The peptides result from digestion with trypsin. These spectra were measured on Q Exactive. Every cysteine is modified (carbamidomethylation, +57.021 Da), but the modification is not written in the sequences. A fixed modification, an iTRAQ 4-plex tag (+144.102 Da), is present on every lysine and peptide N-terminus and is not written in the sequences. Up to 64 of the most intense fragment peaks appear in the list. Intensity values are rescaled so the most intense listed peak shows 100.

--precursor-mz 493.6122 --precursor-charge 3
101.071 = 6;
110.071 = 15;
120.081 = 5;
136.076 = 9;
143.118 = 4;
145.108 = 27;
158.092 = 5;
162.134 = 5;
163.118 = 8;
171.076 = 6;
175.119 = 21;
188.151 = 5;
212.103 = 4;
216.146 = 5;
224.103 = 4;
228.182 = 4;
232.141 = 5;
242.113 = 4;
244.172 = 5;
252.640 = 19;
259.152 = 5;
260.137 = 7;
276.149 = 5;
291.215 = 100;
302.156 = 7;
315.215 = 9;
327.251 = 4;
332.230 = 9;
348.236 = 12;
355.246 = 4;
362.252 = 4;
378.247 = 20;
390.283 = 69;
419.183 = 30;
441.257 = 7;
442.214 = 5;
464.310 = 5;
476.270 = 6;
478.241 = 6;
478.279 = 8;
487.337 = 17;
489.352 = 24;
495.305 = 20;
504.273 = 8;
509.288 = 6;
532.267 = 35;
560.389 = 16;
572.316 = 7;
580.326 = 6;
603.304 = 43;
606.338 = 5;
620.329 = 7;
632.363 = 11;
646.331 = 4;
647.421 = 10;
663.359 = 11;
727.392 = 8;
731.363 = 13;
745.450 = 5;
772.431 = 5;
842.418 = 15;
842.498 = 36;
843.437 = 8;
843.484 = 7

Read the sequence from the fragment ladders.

The precursor appears at m/z 493.6122 with charge 3+; its neutral mass is 1477.815 Da.

Reading from the C-terminal end, the y series starts at water plus a proton (19.018):
y1 291.215: +272.197 = K(+144.10)
y2 390.283: +99.068 = V
y3 489.352: +99.069 = V
y4 560.389: +71.037 = A
y5 647.421: +87.032 = S
Taking the last y ion from MH+ leaves 831.40 = a stretch of undetermined residues

For the b series, read from the N-terminus and start from a proton (1.007):
b1 259.152: +258.145 = N with the terminal +144.10
b2 419.183: +160.031 = C(+57.02)
b3 532.267: +113.084 = L/I
b4 603.304: +71.037 = A
b5 731.363: +128.059 = Q

The complement of y 647.421 lies 101.05 from b 731.363: T

With a calculated mass of 1477.817 Da, NCIAQTSAVVK is the matched peptide. These steps cannot tell L from I.

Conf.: confident, 99%
Peak annotations:
291.22	y1
390.28	y2
603.30	b4
532.27	b3
419.18	b2
145.11	cleaved tag
489.35	y3
560.39	y4
731.36	b5
647.42	y5
504.27	a3
101.07	imm(Q)
259.15	b1